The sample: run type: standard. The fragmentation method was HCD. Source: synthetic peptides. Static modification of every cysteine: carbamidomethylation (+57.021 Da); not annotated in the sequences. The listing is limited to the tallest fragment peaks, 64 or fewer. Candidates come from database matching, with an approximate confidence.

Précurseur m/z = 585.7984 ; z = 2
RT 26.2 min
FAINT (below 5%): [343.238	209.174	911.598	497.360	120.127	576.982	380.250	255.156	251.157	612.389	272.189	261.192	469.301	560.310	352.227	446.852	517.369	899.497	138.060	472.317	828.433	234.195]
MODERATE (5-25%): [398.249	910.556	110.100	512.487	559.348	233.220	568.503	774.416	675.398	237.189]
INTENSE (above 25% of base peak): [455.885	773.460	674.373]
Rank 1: FLHVDSEAPR
Assignment confidence: tentative, 60%
Assignments: no assignments